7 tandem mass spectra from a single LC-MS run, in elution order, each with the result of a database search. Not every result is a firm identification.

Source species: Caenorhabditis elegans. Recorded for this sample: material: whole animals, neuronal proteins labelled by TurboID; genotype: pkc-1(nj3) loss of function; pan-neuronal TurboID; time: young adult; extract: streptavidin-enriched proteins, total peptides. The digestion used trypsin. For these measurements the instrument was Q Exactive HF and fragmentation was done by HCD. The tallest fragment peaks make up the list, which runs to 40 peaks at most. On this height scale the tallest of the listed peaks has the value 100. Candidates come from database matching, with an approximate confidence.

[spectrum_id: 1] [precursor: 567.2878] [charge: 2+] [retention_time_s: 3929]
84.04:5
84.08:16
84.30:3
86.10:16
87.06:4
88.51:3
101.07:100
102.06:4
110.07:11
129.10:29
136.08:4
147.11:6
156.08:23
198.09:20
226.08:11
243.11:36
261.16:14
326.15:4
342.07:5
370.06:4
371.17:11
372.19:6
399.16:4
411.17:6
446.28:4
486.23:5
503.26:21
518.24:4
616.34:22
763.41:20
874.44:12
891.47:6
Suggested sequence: [+57.0215]-ANQFLNQNK
Chance of being right: 0.65
Observed mass: 1132.561 Da
Labelled peaks: 84.04 is imm(Q-NH3), 84.08 is imm(K-NH3), 86.10 is imm(L/I), 87.06 is imm(N), 101.07 is a1, 129.10 is y1-H2O, 147.11 is y1, 226.08 is b2-NH3, 243.11 is b2, 261.16 is y2, 371.17 is b3, 372.19 is y3-NH3, 486.23 is y4-NH3, 503.26 is y4, 518.24 is b4, 616.34 is y5, 763.41 is y6, 874.44 is y7-NH3, 891.47 is y7

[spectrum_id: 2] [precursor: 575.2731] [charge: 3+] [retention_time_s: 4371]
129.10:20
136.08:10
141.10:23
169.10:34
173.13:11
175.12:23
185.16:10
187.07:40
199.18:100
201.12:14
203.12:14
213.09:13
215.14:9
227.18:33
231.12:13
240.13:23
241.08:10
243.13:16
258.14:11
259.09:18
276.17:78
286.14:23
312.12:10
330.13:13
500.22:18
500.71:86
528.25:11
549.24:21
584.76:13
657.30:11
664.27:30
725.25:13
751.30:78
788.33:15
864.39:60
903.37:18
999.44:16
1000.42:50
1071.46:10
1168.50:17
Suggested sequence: IIEEAPAPN[+0.9840]MEHDTR
Chance of being right: 0.90
Observed mass: 1722.797 Da
Labelled peaks: 141.10 is internal AP-CO, 169.10 is internal AP, 175.12 is y1, 199.18 is a2, 213.09 is internal PN[+0.9840], 215.14 is internal IE-CO, 227.18 is b2, 240.13 is internal APA, 241.08 is internal EE-H2O, 243.13 is internal IE, 259.09 is internal EE, 276.17 is y2, 312.12 is internal EEA-H2O, 330.13 is internal EEA, 500.71 is y8²⁺, 528.25 is y4, 584.76 is y10²⁺, 657.30 is y5, 725.25 is internal PN[+0.9840]MEHD, 788.33 is y6, 903.37 is y7, 1000.42 is y8, 1071.46 is y9, 1168.50 is y10

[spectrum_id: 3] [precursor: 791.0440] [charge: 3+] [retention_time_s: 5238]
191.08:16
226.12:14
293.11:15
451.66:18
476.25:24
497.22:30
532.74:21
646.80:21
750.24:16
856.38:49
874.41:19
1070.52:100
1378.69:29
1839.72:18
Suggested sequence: [+57.0215]-EGERPTEHAVEVEFVEGSANK
Chance of being right: 0.25
Observed mass: 2370.110 Da
Labelled peaks: 476.25 is y5, 497.22 is b8²⁺, 532.74 is b9²⁺, 646.80 is b11²⁺, 856.38 is b7, 1378.69 is y13

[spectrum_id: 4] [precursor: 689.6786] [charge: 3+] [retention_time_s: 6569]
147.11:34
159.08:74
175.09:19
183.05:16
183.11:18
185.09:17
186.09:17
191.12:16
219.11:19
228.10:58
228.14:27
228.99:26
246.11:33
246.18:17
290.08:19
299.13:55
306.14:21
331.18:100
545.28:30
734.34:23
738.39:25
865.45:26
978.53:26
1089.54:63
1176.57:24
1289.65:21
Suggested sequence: SASAFAGSVISPHYDSLMVK
Chance of being right: 0.90
Observed mass: 2066.014 Da
Labelled peaks: 147.11 is y1, 159.08 is b2, 185.09 is internal SP, 191.12 is internal AF-CO, 219.11 is internal AF, 228.10 is b3-H2O, 246.11 is b3, 246.18 is y2, 299.13 is b4-H2O, 306.14 is internal SAF, 545.28 is y9²⁺, 1089.54 is y9, 1176.57 is y10, 1289.65 is y11

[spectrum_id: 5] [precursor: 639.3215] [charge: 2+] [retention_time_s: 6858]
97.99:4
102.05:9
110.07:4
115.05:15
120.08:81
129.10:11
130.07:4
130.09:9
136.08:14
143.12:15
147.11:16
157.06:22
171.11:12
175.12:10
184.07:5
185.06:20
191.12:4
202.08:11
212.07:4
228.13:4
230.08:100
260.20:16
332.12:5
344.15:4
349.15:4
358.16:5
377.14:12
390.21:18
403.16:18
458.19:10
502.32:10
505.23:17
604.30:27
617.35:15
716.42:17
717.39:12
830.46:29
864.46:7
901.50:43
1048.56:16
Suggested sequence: N[+0.9840]NFANVDEILK
Chance of being right: 0.60
Other possibilities: NN[+0.9840]FANVDEILK (prob. 0.40)
Observed mass: 1276.628 Da
Labelled peaks (first sequence): 102.05 is imm(E), 120.08 is imm(F), 129.10 is y1-H2O, 130.09 is y1-NH3, 147.11 is y1, 202.08 is a2, 212.07 is b2-H2O, 230.08 is b2, 260.20 is y2, 344.15 is internal VDE, 349.15 is a3, 358.16 is internal DEI, 377.14 is b3, 458.19 is internal NVDE, 502.32 is y4, 617.35 is y5, 716.42 is y6, 830.46 is y7, 901.50 is y8, 1048.56 is y9

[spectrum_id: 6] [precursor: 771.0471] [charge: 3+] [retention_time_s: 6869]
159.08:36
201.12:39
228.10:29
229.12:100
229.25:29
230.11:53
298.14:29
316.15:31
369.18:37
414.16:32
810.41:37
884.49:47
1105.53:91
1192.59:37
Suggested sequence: LDSASAFAGSVISPHYDSLM[+15.9949]VK
Chance of being right: 0.30
Observed mass: 2310.119 Da
Labelled peaks: 159.08 is internal SA, 201.12 is a2, 229.12 is b2, 230.11 is internal ASA, 298.14 is b3-H2O, 316.15 is b3, 369.18 is b4-H2O, 810.41 is y15²⁺, 1105.53 is y9

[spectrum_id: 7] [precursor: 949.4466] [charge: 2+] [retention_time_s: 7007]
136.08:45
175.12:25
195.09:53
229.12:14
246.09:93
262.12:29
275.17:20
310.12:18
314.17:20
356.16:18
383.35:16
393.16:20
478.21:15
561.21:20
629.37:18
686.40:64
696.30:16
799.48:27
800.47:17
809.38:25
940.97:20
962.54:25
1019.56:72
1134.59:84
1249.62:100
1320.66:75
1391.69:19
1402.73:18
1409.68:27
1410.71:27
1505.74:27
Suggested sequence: MNFNAADN[+0.9840]GYLGLNNLR
Chance of being right: 0.99
Observed mass: 1896.879 Da
Labelled peaks: 136.08 is imm(Y), 175.12 is y1, 246.09 is b2, 262.12 is internal NF, 393.16 is b3, 561.21 is b5-NH3, 629.37 is y5, 686.40 is y6, 799.48 is y7, 962.54 is y8, 1019.56 is y9, 1134.59 is y10, 1249.62 is y11, 1320.66 is y12, 1391.69 is y13, 1505.74 is y14